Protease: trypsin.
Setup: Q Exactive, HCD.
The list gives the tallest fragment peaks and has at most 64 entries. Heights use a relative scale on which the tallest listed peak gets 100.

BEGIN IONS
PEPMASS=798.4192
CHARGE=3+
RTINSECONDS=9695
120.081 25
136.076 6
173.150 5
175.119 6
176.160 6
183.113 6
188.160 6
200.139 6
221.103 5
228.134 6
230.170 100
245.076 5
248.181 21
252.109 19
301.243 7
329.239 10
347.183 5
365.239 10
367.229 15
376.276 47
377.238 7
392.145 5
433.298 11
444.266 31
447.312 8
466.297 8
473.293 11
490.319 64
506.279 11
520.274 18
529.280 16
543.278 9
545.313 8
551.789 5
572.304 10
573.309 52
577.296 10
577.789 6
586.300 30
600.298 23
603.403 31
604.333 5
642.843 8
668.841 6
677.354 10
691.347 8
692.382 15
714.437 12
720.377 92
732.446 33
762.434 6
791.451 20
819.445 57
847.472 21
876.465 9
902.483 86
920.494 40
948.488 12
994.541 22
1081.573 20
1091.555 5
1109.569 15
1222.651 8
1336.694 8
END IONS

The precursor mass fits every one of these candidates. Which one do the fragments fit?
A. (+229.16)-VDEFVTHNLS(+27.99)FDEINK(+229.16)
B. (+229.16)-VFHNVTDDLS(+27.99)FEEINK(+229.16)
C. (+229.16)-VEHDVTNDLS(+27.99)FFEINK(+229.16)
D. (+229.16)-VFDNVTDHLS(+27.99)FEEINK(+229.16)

(A)

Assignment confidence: fairly confident
Interpreted peaks: {"Imm-F": 120.081, "internal-NL-CO": 200.139, "internal-NL": 228.134, "whole tag": 230.170, "internal-DE": 245.076, "internal-HN": 252.109, "a1": 301.243, "b1": 329.239, "y1": 376.276, "internal-DEF": 392.145, "b2": 444.266, "y2-NH3": 473.293, "y2": 490.319, "b7-H2O^2": 520.274, "b7^2": 529.280, "a3": 545.313, "b3": 573.309, "b8-H2O^2": 577.296, "b8-NH3^2": 577.789, "b8^2": 586.300, "y3": 603.403, "b9^2": 642.843, "b10-H2O^2": 691.347, "a4": 692.382, "y4-H2O": 714.437, "b4": 720.377, "y4": 732.446, "a5": 791.451, "b5": 819.445, "y5": 847.472, "b6-H2O": 902.483, "b6": 920.494, "y6": 994.541, "y7-H2O": 1091.555, "y7": 1109.569, "y8": 1222.651, "y9": 1336.694}